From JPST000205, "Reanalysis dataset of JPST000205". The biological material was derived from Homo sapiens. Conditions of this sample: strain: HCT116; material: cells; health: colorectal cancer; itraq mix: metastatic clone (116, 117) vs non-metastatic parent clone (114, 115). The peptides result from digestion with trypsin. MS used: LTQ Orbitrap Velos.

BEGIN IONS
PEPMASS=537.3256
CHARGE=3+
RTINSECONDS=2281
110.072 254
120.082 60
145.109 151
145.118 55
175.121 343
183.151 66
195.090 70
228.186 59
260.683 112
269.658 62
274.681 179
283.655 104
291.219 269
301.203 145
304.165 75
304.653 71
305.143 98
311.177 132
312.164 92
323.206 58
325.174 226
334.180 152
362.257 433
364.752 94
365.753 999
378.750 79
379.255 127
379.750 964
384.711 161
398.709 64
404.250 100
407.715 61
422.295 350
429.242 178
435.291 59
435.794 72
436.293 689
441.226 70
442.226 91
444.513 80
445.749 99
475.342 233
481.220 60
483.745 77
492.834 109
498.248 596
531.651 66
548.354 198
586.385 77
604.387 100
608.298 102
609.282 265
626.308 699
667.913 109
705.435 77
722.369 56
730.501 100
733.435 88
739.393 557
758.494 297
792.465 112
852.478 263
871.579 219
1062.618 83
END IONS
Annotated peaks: y1+ +R = 175.121, y2+ +E = 304.165, y3+ +H = 441.226, y4+ +G = 498.248, y5+ +Q = 626.308, y6+ +L = 739.393, y7+ +L = 852.478, y9+ +PI = 1062.618, y10++ +K(+144.10) = 667.913, b2+ +(+144.10)-MK(+144.10) = 548.354, b2++ = 274.681, b3++ +P = 323.206, b4+ +I = 758.494, b4++ = 379.750, b5+ +L = 871.579, b5++ = 436.293, b6++ +L = 492.834, y4-NH3+ = 481.220, y5-H2O+ = 608.298, y5-NH3+ = 609.282, y5-H2O++ = 304.653, y5-NH3++ = 305.143, y6-NH3+ = 722.369, a4+ = 730.501, p-NH3+++ = 531.651, int. GH = 195.090, imm H = 110.072, tag ion = 145.109
Suggested sequence: (+144.10)-MK(+144.10)PILLQGHER [99%]
PTMs: an iTRAQ 4-plex tag on the N-terminus and an iTRAQ 4-plex tag on K2 | Molecular formula: C66[13C]6H124N20[15N]2O17S | Calculated mass: 1608.9378 Da | Mass error: +10.7 ppm | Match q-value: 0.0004 | Order not fixed by the main ion series: none
Likely co-fragmented peptide: (+144.10)-FHHTFSTEIAK(+144.10) (3+, m/z 535.96): y1+ = 291.219, y2+ = 362.257, b2+ = 429.242, y3+ = 475.342, y4+ = 604.387, y5+ = 705.435, y6+ = 792.465